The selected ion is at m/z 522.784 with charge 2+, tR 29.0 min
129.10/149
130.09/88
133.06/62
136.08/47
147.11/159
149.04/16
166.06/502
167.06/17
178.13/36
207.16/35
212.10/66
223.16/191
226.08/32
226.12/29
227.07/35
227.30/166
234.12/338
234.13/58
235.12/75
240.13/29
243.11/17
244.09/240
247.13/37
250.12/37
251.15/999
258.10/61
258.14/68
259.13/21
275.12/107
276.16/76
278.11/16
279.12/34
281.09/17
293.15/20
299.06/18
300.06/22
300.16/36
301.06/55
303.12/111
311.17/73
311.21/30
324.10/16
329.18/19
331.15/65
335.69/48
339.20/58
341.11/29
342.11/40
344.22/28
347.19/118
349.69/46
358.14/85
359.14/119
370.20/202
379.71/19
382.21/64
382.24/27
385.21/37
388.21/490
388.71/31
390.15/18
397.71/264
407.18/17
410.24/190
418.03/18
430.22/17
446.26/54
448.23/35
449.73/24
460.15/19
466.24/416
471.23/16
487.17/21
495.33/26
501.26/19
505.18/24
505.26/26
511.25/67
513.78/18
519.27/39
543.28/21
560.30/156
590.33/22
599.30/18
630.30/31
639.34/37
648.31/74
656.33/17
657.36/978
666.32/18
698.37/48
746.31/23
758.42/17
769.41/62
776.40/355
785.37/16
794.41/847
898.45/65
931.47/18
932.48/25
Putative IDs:
  IHHPNVAEK | secure, 99%
Mods: none
Theoretical neutral mass: 1043.5512 Da
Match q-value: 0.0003
Ion assignments: 251.15: b2, 657.36: y6, 794.41: y7, 388.21: b3, 466.24: y8(2+), 776.40: y7-H2O, 397.71: y7(2+), 370.20: b3-H2O, 223.16: a2, 147.11: y1, 560.30: y5, 129.10: y1-H2O, 347.19: y3, 275.12: int HH, 130.09: y1-NH3, 276.16: y2, 235.12: int HP, 311.17: int PNV, 258.14: y2-H2O, 511.25: int PNVAE, 212.10: int PN, 898.45: b8, 382.21: int PNVA, 769.41: b7, 446.26: y4, 698.37: b6, 349.69: b6(2+), 639.34: y6-H2O, 385.21: b7(2+), 247.13: int HH-CO, 300.16: b5(2+), 448.23: int HPNV, 388.71: y7-H2O(2+), 449.73: b8(2+), 543.28: y5-NH3, 259.13: y2-NH3, 329.18: y6(2+), 599.30: b5, 931.47: y8, 513.78: precursor-H2O(2+)

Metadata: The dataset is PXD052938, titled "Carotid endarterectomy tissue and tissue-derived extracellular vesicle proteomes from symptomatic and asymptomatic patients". Sample organism: Homo sapiens. Protein digestion was performed with trypsin. Fragment spectra were generated by HCD and measured on Orbitrap Exploris 480.